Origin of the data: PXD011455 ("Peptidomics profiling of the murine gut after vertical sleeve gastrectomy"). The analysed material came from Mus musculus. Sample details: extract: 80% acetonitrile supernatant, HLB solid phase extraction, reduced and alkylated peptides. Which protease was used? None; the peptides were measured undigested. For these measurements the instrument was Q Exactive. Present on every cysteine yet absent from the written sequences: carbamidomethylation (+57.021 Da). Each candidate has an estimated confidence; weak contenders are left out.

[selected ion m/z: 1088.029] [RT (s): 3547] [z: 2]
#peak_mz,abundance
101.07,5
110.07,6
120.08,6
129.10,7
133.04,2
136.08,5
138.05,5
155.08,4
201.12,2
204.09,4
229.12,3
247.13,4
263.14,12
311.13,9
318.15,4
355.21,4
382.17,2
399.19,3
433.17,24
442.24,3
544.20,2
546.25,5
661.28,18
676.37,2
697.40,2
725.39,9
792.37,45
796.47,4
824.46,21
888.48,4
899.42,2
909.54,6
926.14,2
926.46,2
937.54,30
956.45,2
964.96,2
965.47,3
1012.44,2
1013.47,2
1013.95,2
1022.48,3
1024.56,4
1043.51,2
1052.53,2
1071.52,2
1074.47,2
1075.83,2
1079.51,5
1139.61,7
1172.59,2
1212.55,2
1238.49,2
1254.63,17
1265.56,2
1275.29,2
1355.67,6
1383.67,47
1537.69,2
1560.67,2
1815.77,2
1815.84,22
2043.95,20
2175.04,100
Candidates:
1. PTRSPSVVISDDEPGYDLDL, probability 99%
Modified residues: none
Formula: C94H147N23O36
Intensity explained: 79%
From protein: Hypoxanthine-guanine phosphoribosyltransferase (Hprt1, P00493)
Taxon: Mus musculus
Observed mass: 2174.043 Da
Order not fixed by the main ion series: P1-R3, P5-V7, S10-D11, P14-D17
Peak assignments:
m/z 136.08: imm Y
m/z 155.08: internal PG
m/z 201.12: internal IS
m/z 229.12: y2-H2O
m/z 247.13: y2
m/z 318.15: internal PGY
m/z 355.21: b3
m/z 433.17: internal PGYD
m/z 442.24: b4
m/z 546.25: internal PGYDL
m/z 661.28: internal PGYDLD
m/z 725.39: b7
m/z 792.37: y7
m/z 796.47: a8
m/z 824.46: b8
m/z 899.42: b17-H2O²⁺
m/z 937.54: b9
m/z 956.45: b18-NH3²⁺
m/z 964.96: b18²⁺
m/z 1013.47: b19-H2O²⁺
m/z 1013.95: b19-NH3²⁺
m/z 1022.48: b19²⁺
m/z 1079.51: p-NH3²⁺
m/z 1139.61: b11
m/z 1238.49: y11
m/z 1254.63: b12
m/z 1355.67: a13
m/z 1383.67: b13
m/z 1815.84: b17
m/z 2043.95: b19
m/z 2175.04: p